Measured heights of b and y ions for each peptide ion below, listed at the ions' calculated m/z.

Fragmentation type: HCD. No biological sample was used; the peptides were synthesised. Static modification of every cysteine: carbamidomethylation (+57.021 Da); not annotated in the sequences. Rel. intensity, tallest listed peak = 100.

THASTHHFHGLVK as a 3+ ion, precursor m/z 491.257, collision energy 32
- 147.113 (58) <y_1>
- 239.114 (90) <b_2>
- 310.151 (16) <b_3>
- 386.678 (11) <b_7^2>
- 419.240 (40) <y_7^2>
- 553.346 (25) <y_5>
- 557.252 (54) <b_10^2>
- 613.794 (32) <b_11^2>
- 617.328 (100) <y_11^2>
- 700.414 (30) <y_6>
- 837.473 (18) <y_7>

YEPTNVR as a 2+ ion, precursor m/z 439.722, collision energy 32
- 175.119 (12) <y_1>
- 274.187 (5) <y_2>
- 293.113 (10) <b_2>
- 293.669 (34) <y_5^2>
- 388.230 (7) <y_3>
- 489.278 (19) <y_4>
- 586.331 (100) <y_5>
- 715.373 (4) <y_6>

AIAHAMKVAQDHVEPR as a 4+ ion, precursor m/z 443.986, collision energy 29
- 175.119 (3) <y_1>
- 185.128 (12) <b_2>
- 250.645 (1) <y_4^2>
- 256.166 (1) <b_3>
- 272.172 (30) <y_2>
- 319.174 (5) <y_5^2>
- 376.688 (3) <y_6^2>
- 393.224 (3) <b_4>
- 401.214 (7) <y_3>
- 425.221 (1) <b_12^3>
- 440.717 (2) <y_7^2>
- 460.907 (4) <y_12^3>
- 464.262 (4) <b_5>
- 476.236 (18) <y_8^2>
- 500.283 (9) <y_4>
- 501.258 (3) <b_14^3>
- 506.593 (30) <y_13^3>
- 525.770 (13) <y_9^2>
- 530.272 (100) <y_14^3>
- 533.608 (1) <b_15^3>
- 567.967 (27) <y_15^3>
- 568.798 (1) <b_11^2>
- 589.817 (10) <y_10^2>
- 595.302 (5) <b_6>
- 637.327 (10) <b_12^2>
- 637.342 (10) <y_5>
- 655.338 (10) <y_11^2>
- 690.856 (31) <y_12^2>
- 723.397 (1) <b_7>
- 752.369 (5) <y_6>
- 759.386 (3) <y_13^2>
- 880.427 (2) <y_7>
- 951.464 (4) <y_8>
- 1050.533 (3) <y_9>

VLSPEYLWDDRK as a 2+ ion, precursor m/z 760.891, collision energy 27
- 147.113 (1) <y_1>
- 213.160 (27) <b_2>
- 300.192 (14) <b_3>
- 303.214 (10) <y_2>
- 397.245 (1) <b_4>
- 416.719 (1) <y_6^2>
- 418.241 (10) <y_3>
- 498.251 (3) <y_7^2>
- 526.287 (2) <b_5>
- 533.268 (8) <y_4>
- 562.772 (3) <y_8^2>
- 611.299 (100) <y_9^2>
- 654.815 (98) <y_10^2>
- 687.838 (1) <b_11^2>
- 689.350 (4) <b_6>
- 711.357 (11) <y_11^2>
- 719.347 (20) <y_5>
- 802.435 (2) <b_7>
- 832.431 (15) <y_6>
- 988.514 (1) <b_8>
- 995.495 (13) <y_7>
- 1103.541 (1) <b_9>
- 1124.537 (5) <y_8>
- 1218.568 (1) <b_10>
- 1221.590 (30) <y_9>
- 1308.622 (23) <y_10>
- 1374.669 (1) <b_11>
- 1421.706 (1) <y_11>